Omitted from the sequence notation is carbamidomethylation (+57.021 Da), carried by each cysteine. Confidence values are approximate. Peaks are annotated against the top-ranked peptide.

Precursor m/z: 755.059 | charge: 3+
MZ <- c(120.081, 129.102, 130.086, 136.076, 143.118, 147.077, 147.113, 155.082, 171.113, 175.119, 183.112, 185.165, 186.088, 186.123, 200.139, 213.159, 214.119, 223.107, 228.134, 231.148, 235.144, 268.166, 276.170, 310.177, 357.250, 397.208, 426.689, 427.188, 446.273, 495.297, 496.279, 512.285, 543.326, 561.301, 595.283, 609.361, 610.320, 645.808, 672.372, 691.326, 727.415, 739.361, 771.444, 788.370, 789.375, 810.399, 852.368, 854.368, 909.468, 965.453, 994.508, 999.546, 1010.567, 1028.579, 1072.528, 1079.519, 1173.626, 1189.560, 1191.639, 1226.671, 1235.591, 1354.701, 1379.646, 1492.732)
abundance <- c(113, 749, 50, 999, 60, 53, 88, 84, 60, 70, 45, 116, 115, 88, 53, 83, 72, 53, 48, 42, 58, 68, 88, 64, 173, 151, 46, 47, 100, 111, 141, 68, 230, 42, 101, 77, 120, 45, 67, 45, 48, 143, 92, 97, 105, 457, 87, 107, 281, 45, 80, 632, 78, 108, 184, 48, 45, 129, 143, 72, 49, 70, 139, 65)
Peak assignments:
120.081 imm(F)
129.102 y1-H2O
130.086 y1-NH3
136.076 imm(Y)
143.118 int GL-CO
147.077 y2-NH3++
147.113 y1
155.082 int PG
171.113 int GL
185.165 int VL-CO
186.123 int GK
213.159 int VL
268.166 int PGL
276.170 b2
310.177 y2
397.208 int PGLE
495.297 y4
496.279 int PGLEV
543.326 b5
609.361 int PGLEVL
610.320 y5
672.372 b6
739.361 y6
771.444 b7
810.399 y7
909.468 y8
994.508 y18++
1010.567 b10-H2O
1028.579 b10
1072.528 y9
1173.626 b11-H2O
1191.639 b11
1235.591 y10
1354.701 b12
1379.646 y12
1492.732 y13
Candidate: KFPGLEVLGSYYVAEDGKYK
Confidence: 99%
Other contenders: n/a
Mods: none | Formula: C107H159N23O31 | Intensity explained: 68% | Bonds covered: 14 of 19 | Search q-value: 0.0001 | Measured neutral mass: 2262.155 Da | Order not fixed by the main ion series: K1-F2, P3-L5, G9-S10, G17-K18

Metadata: Recorded for this sample: organism: Metallosphaera javensis; material: whole cells; treatment: none (host monoculture). For digestion, trypsin was used. MS2 spectra: HCD, acquired on Orbitrap Exploris 480.